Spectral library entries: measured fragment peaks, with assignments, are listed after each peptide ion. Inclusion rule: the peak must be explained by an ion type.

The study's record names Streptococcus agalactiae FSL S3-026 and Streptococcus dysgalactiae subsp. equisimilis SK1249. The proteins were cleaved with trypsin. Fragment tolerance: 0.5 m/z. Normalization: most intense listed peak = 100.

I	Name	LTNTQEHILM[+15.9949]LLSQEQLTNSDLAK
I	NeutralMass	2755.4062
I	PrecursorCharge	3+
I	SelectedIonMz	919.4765
[446.28]=16 "y4"
[533.28]=14 "y5"
[647.41]=40 "y6"
[648.38]=13 "y6 M+1"
[656.13]=22 "b11++"
[712.72]=25 "b12++"
[748.40]=52 "y7"
[749.47]=21 "y7 M+1"
[756.02]=13 "b13++"
[820.22]=15 "b14++"
[861.51]=24 "y8"
[862.51]=16 "y8 M+1"
[884.62]=36 "b15++"
[948.73]=46 "b16++"
[989.43]=17 "y9"
[1005.27]=89 "b17++"
[1055.78]=58 "b18++"
[1112.79]=20 "b19++"
[1118.58]=11 "y10"
[1156.33]=27 "b20++"
[1270.39]=100 "b22++"
[1296.88]=29 "b23-H2O++"
[1305.95]=99 "b23++"
[1322.65]=20 "y23++"
Confidence in the match: 98%

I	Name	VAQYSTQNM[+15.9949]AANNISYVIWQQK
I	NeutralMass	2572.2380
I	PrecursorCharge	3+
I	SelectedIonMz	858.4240
[385.23]=6 "y3-H2O"
[386.26]=8 "y3-NH3"
[403.20]=19 "y3"
[572.27]=7 "y4-NH3"
[589.32]=56 "y4"
[590.28]=18 "y4 M+1"
[702.40]=28 "y5"
[703.41]=12 "y5 M+1"
[705.55]=10 "b13++"
[762.04]=100 "b14++"
[768.06]=6 "y13++"
[778.42]=12 "b7"
[779.40]=6 "b7 M+1"
[796.63]=10 "b15-H2O++"
[801.47]=13 "y6"
[802.49]=8 "y6 M+1"
[805.55]=16 "b15++"
[878.09]=15 "b16-H2O++"
[898.71]=5 "y15++"
[936.66]=63 "b17++"
[964.49]=10 "y7"
[965.55]=6 "y7 M+1"
[993.23]=94 "b18++"
[1013.22]=6 "y17++"
[1039.35]=5 "b9"
[1051.55]=38 "y8"
[1052.53]=22 "y8 M+1"
[1086.22]=50 "b19++"
[1181.50]=6 "b11"
[1214.28]=15 "b21++"
Confidence in the match: 99%